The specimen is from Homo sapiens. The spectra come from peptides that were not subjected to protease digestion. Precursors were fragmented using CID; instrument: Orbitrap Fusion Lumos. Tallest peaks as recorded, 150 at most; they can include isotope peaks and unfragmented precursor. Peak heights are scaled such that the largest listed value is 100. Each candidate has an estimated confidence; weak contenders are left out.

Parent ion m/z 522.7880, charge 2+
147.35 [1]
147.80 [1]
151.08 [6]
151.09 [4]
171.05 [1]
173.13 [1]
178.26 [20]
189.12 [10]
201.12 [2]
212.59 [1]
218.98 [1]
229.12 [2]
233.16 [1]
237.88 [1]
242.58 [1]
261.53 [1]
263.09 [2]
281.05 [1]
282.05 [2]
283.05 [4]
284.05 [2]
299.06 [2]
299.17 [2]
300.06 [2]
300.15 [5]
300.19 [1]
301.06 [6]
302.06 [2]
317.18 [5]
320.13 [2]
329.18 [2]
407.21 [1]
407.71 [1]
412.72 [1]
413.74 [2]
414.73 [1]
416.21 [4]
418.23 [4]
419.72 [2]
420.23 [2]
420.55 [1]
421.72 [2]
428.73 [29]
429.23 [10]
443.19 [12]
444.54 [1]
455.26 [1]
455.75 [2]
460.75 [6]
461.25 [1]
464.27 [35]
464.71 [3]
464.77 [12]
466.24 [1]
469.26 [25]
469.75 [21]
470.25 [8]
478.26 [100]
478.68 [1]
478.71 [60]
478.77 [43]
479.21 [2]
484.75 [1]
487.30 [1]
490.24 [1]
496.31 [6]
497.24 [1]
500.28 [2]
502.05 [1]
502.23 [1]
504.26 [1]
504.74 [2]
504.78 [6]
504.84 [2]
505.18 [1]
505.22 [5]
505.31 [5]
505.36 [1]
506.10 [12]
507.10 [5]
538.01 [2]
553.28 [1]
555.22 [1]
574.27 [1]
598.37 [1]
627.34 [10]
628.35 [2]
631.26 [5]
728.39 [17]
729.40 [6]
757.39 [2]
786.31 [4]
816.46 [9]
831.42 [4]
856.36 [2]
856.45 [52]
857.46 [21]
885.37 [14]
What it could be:
- VEERITQVA: almost certain, 99%
Modified residues: none
Calculated mass: 1043.5611 Da
Share of listed intensity explained: 56%
Bonds covered: 5 of 8
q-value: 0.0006
Stretches of unproven order: V1-E2, E3-I5
Marked peaks: 189.12 y2, 201.12 a2, 229.12 b2, 299.17 y3-18, 300.15 y3-17, 317.18 y3, 329.18 int. TQV, 418.23 y4, 419.72 b7-18(2+), 420.23 b7-18(2+) 13C, 428.73 b7(2+), 429.23 b7(2+) 13C, 469.26 b8-18(2+), 469.75 b8-17(2+), 470.25 b8-17(2+) 13C, 478.26 b8(2+), 478.77 b8(2+) 13C, 497.24 b4-17, 500.28 int. ERIT, 627.34 b5, 628.35 b5 13C, 728.39 b6, 729.40 b6 13C, 816.46 y7, 856.45 b7, 857.46 b7 13C